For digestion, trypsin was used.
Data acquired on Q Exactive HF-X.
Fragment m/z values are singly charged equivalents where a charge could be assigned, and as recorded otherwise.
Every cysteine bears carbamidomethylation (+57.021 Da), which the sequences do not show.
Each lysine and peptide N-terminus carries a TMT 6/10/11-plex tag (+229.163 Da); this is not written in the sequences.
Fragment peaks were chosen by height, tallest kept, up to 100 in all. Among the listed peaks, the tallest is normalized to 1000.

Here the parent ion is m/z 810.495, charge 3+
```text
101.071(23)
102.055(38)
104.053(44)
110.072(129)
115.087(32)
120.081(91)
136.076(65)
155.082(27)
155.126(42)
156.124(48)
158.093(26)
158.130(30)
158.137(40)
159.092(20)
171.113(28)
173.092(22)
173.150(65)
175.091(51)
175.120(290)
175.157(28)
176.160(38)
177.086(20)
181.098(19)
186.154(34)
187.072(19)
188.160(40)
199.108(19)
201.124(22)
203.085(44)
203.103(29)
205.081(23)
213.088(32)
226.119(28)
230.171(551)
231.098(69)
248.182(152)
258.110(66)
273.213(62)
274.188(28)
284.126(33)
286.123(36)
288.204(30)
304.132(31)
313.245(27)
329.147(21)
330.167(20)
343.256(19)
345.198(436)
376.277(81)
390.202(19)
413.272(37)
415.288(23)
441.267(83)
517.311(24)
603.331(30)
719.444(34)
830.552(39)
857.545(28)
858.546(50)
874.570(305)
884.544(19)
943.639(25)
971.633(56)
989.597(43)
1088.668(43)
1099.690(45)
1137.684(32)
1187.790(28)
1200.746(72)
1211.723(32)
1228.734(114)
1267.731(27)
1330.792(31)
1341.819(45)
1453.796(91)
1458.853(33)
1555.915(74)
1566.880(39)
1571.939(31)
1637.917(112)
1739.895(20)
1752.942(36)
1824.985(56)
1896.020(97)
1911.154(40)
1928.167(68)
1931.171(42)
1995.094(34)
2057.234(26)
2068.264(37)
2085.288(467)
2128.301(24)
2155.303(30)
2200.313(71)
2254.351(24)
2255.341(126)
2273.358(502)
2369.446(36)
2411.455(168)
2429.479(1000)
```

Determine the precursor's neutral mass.
2428.463 Da. Working: subtract the proton mass 1.00728 from the m/z, then multiply by 3.

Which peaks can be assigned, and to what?
175.120 -> y1 +R, 274.188 -> y2 +V, 517.311 -> y5 +SGV, 874.570 -> y6 +K, 989.597 -> y7 +D, 1088.668 -> y8 +V, 1330.792 -> y10 +EI, 1458.853 -> y11 +Q, 1571.939 -> y12 +I, 2085.288 -> y15 +GKV, 345.198 -> b1 +N[Deamidated], 858.546 -> b4 +GKV, 971.633 -> b5 +I, 1099.690 -> b6 +Q, 1228.734 -> b7 +E, 1341.819 -> b8 +I, 1555.915 -> b10 +VD, 2057.234 -> b13 +KSG, 158.093 -> y1-17, 857.545 -> y6-17, 2068.264 -> y15-17, 830.552 -> a4, 943.639 -> a5, 1200.746 -> a7, 2429.479 -> prec, 101.071 -> immonium Q, 102.055 -> immonium E, 230.171 -> cleaved tag

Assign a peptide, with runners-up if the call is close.
N[Deamidated]GKVIQEIVDKSGVVR [almost certain]

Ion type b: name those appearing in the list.
b1, b4, b5, b6, b7, b8, b10 and b13.

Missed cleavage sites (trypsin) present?
Yes: after K3 and K11 (2 in all).